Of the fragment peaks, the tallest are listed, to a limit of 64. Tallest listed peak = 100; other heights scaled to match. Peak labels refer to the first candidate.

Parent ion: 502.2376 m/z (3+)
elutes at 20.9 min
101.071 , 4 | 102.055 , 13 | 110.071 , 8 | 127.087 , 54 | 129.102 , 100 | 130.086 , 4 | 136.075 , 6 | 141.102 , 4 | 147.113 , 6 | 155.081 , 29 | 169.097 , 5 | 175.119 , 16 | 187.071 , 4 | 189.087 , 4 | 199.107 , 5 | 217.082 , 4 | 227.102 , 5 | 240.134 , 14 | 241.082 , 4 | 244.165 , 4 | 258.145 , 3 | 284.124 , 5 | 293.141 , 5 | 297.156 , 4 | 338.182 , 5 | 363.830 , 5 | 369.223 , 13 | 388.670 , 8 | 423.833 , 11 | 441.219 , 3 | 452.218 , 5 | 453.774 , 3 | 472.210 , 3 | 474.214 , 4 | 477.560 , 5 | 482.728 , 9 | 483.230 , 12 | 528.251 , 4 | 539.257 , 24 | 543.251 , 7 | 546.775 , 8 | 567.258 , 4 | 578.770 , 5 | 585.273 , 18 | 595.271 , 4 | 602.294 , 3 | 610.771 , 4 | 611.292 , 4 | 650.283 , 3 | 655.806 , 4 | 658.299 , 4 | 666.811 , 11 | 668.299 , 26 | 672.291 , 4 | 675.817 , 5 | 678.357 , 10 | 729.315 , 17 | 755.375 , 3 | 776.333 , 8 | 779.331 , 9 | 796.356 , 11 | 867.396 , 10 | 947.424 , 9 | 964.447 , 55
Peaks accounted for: 175.119 y1 +R, 338.182 y2 +Y, 539.257 y4 +SN, 668.299 y5 +E, 796.356 y6 +Q, 867.396 y7 +A, 964.447 y8 +P, 482.728 y8(2+), 546.775 y9(2+) +K, 611.292 y10(2+) +E, 675.817 y11(2+) +E, 483.230 y12(3+) +P, 155.081 b2 +GP, 284.124 b3 +E, 650.283 y5-H2O, 779.331 y6-NH3, 947.424 y8-NH3, 474.214 y8-NH3(2+), 602.294 y10-H2O(2+), 666.811 y11-H2O(2+), 127.087 a2, 141.102 internal PA-CO, 169.097 internal PA, 189.087 internal ES-CO, 199.107 internal PE-CO, 217.082 internal ES, 227.102 internal PE, 240.134 internal EK-H2O, 258.145 internal EK, 297.156 internal PAQ, 101.071 imm Q, 102.055 imm E, 136.075 imm Y
Possible sequences: {"GPEEKPAQESNYR": 0.99}
Chemical formula: C63H97N19O24
Monoisotopic mass: 1503.6954 Da
Bond coverage: 11 of 12
Taxon: Homo sapiens
Precursor neutral mass: 1503.691 Da
Order taken from the database: S10-N11

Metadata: The sample under study is from Homo sapiens. The sample: strain: VCaP; material: prostate cancer cell line. Protease: trypsin. Mass spectrometer Q Exactive Plus, fragmentation HCD.